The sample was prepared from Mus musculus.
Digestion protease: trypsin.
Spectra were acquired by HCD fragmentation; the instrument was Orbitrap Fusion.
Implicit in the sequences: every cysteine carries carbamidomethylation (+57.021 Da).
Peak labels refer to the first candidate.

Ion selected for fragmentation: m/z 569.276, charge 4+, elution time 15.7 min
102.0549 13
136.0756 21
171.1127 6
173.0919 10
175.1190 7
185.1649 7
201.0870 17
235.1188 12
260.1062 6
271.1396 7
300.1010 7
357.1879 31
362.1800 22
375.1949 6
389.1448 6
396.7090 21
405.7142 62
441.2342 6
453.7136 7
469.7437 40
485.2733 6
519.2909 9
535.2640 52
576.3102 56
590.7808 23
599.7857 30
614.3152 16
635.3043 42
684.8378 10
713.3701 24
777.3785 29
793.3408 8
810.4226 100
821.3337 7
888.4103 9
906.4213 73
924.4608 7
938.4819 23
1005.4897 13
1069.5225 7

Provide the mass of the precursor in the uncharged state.
M = (m/z − 1.00728) × 4 = 2273.075 Da.

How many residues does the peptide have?
It has 20 residues.

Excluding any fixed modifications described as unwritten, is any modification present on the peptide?
Yes, record a diglycine remnant of ubiquitin on K2.

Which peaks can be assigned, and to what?
175.12 = y1 +R; 519.29 = y5; 576.31 = y6 +G; 713.37 = y7 +H; 357.19 = y7++; 810.42 = y8 +P; 405.71 = y8++; 441.23 = y9++ +A; 938.48 = y10 +G; 469.74 = y10++; 1069.52 = y11 +M; 535.26 = y11++; 599.79 = y12++ +E; 635.30 = y13++ +A; 684.84 = y14++ +V; 485.27 = b3 +IK(gg)E; 614.32 = b4 +E; 777.38 = b5 +Y; 906.42 = b6 +E; 453.71 = b6++; 1005.49 = b7 +V; 396.71 = y8-H2O++; 590.78 = y12-H2O++; 888.41 = b6-H2O; 171.11 = internal-VA; 173.09 = internal-AE-CO; 201.09 = internal-AE; 235.12 = internal-PH; 260.11 = internal-MGA; 102.05 = Imm-E; 136.08 = Imm-Y

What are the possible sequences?
IK(gg)EEYEVAEMGAPHGSASVR (confidence 99%)

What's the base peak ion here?
m/z 810.4226 corresponds to y8, i.e. the last 8 residues (PHGSASVR), charge 1+.

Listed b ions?
b3, b4, b5, b6 and b7.